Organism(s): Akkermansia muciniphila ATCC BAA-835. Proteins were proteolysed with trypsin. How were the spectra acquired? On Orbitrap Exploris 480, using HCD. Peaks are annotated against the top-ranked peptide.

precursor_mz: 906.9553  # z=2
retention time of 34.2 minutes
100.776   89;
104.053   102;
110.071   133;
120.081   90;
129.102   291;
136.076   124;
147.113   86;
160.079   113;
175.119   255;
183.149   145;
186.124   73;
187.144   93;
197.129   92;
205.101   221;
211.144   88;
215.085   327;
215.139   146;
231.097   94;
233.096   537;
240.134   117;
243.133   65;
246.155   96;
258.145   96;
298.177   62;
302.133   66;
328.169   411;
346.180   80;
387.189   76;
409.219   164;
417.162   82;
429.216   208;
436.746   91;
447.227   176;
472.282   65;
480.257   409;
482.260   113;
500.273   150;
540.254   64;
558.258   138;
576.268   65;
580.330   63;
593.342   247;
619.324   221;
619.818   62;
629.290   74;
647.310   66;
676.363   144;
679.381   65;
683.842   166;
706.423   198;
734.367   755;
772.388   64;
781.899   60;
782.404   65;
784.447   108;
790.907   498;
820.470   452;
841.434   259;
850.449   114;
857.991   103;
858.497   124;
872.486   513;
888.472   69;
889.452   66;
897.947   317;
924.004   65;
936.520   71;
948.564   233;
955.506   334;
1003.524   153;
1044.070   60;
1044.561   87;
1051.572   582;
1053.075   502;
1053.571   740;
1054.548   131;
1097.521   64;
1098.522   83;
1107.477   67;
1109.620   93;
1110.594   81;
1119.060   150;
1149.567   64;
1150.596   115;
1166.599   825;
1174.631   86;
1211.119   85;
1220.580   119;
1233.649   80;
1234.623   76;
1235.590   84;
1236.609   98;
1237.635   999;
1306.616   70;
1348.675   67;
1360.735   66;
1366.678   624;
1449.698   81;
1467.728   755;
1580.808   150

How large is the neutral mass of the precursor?
Computed: 1811.896 Da. Method: (m/z − 1.00728) × 2.

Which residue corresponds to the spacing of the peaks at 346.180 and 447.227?
The interval measures 101.047 and matches threonine (T), residue mass 101.048.

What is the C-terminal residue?
Arginine, written R.

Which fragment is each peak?
175.12,y1+ +R
246.16,y2+ +A
409.22,y3+ +Y
480.26,y4+ +A
593.34,y5+ +I
706.42,y6+ +L
820.47,y7+ +N
948.56,y8+ +K
1051.57,y9+ +C
1166.60,y10+ +D
1237.64,y11+ +A
619.32,y11++
1366.68,y12+ +E
683.84,y12++
1467.73,y13+ +T
734.37,y13++
1580.81,y14+ +I
790.91,y14++
841.43,y15++ +T
233.10,b2+ +MT
346.18,b3+ +I
447.23,b4+ +T
576.27,b5+ +E
647.31,b6+ +A
1107.48,b10+
1149.57,y10-NH3+
1348.68,y12-H2O+
781.90,y14-H2O++
215.09,b2-H2O+
328.17,b3-H2O+
429.22,b4-H2O+
558.26,b5-H2O+
629.29,b6-H2O+
205.10,a2+
897.95,precursor-H2O++
187.14,TI-CO internal
197.13,TI-H2O internal
215.14,TI internal
231.10,TE internal
302.13,TEA internal
417.16,TEAD internal
104.05,imm(M)
136.08,imm(Y)
782.40,y14-H2O++ M+1

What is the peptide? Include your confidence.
{"MTITEADCKNLIAYAR": "confident, 99%"}
Likely interfering peptide: LGSLELPHGRVPTPIFMPVGTQGSVK, 3+, precursor 906.50. Ions: y1+ 147.11, b3+ 258.15, b5+ 500.27, y7+ 676.36, y9+ 872.49, y10+ 1003.52, y11+ 1150.60, y13+ 1360.74